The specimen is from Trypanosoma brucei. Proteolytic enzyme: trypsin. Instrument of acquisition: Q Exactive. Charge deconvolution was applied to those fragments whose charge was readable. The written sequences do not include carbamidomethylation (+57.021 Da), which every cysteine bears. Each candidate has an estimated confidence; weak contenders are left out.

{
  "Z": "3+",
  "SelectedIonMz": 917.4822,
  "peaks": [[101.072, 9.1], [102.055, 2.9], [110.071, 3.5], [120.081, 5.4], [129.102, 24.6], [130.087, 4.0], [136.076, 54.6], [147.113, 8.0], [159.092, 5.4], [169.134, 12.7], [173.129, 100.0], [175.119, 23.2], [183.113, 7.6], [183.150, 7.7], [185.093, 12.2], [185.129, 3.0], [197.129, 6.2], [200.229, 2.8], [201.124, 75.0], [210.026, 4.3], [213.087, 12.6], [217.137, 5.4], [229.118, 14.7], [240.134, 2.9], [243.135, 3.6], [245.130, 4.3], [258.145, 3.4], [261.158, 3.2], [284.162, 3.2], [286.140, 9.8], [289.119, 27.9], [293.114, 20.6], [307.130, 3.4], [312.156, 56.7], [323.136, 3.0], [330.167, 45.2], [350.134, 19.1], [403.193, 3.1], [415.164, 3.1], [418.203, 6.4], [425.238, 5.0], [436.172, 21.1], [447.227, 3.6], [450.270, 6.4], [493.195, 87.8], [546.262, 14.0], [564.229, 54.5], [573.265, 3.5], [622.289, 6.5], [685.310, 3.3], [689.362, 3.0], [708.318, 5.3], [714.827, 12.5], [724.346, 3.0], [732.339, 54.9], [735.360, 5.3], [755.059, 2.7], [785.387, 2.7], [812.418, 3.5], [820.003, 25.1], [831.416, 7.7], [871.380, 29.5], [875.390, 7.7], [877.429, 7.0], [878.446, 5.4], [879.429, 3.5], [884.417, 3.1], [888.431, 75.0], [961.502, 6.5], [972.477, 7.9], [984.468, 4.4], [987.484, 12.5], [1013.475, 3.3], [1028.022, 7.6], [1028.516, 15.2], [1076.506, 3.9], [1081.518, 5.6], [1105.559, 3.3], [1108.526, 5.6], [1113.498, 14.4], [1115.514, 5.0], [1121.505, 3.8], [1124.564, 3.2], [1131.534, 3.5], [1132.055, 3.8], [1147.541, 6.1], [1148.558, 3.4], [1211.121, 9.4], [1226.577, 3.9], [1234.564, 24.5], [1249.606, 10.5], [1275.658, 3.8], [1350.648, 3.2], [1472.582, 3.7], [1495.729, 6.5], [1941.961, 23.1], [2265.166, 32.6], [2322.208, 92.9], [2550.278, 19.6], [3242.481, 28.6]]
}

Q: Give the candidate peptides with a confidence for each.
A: TVEVGPLLGEFLFVKDEAALSCVEK - 0.99

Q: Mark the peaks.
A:
immonium E: 102.055
immonium F: 120.081
y1-H2O: 129.102
y1-NH3: 130.087
y1: 147.113
a2: 173.129
b2-H2O: 183.113
b2: 201.124
y2-H2O: 258.145
internal-EVG: 286.140
b3-H2O: 312.156
b3: 330.167
y5: 622.289
y6: 735.360
y8: 877.429
y15²⁺: 878.446
y18²⁺: 1028.022
y18²⁺+i: 1028.516
y10: 1121.505
y20-NH3²⁺: 1124.564
y22²⁺: 1211.121
y11: 1249.606
y23²⁺: 1275.658
y13: 1495.729
y17: 1941.961
y20: 2265.166
y21: 2322.208
y23: 2550.278

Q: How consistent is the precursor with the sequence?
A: m/z (calc) = 917.4822; error = 0.0 ppm.